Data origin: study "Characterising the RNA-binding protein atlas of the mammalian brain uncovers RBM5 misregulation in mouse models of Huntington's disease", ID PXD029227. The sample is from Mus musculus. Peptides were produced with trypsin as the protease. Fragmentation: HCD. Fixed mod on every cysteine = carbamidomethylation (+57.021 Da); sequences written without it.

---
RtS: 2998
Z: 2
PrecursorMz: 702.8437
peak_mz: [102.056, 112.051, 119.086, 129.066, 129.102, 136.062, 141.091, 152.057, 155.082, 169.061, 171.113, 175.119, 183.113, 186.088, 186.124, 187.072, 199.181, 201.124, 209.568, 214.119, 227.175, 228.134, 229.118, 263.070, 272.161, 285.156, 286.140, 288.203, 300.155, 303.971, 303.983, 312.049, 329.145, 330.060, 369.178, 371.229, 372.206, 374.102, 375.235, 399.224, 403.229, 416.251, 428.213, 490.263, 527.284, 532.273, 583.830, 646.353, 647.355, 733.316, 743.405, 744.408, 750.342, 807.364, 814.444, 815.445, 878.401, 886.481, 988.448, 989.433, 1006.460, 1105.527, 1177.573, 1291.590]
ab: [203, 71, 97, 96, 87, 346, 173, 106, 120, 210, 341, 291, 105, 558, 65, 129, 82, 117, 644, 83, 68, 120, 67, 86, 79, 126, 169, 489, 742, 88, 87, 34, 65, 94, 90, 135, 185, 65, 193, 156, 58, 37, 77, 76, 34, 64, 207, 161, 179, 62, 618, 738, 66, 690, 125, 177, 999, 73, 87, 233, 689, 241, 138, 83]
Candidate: LGEVQAGW(+31.99)EDLR 90%
Calculated mass: 1403.6681 Da; Mass error: +3.4 ppm; Bonds covered: 11 of 11; Taxon: Mus musculus
Fragment annotation: 175.119 -> y1; 288.203 -> y2; 403.229 -> y3; 532.273 -> y4; 750.342 -> y5; 807.364 -> y6; 878.401 -> y7; 1006.460 -> y8; 1105.527 -> y9; 1291.590 -> y11; 171.113 -> b2; 300.155 -> b3; 399.224 -> b4; 527.284 -> b5; 733.316 -> y5-NH3; 988.448 -> y8-H2O; 989.433 -> y8-NH3; 272.161 -> a3; 371.229 -> a4; 129.066 -> int AG; 169.061 -> int GE-H2O; 187.072 -> int GE; 201.124 -> int EV-CO; 228.134 -> int VQ; 229.118 -> int EV; 286.140 -> int GEV; 428.213 -> int EVQA; 102.056 -> imm. E